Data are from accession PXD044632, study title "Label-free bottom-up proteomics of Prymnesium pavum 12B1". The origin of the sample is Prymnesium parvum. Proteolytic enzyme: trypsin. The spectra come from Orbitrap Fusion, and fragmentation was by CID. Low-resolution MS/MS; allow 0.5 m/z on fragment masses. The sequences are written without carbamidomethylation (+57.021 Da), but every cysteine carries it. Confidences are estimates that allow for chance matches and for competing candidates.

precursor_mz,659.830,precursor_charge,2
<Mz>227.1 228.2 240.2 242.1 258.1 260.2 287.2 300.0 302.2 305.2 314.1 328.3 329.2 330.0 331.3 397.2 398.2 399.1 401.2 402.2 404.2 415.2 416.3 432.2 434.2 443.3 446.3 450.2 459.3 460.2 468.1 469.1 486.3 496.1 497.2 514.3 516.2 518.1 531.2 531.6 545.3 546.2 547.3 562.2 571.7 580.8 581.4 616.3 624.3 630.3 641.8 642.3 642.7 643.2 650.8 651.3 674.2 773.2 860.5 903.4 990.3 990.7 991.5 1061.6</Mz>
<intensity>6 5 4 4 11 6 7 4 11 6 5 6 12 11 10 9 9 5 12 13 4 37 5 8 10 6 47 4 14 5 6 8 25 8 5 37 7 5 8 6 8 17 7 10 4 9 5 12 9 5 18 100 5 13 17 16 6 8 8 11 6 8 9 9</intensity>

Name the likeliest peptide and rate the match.
SAVASTQQSGPSAK
Reliability: 99%

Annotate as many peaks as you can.
240.2 (b3-H2O) | 258.1 (b3) | 287.2 (y3-H2O) | 305.2 (y3) | 329.2 (b4) | 398.2 (b5-H2O) | 402.2 (y4) | 459.3 (y5) | 460.2 (y5 iso1) | 531.2 (y11++) | 546.2 (y6) | 547.3 (y6 iso1) | 580.8 (y12++) | 616.3 (y13++) | 650.8 (precursor-H2O++) | 674.2 (y7) | 860.5 (b9) | 903.4 (y9) | 1061.6 (y11)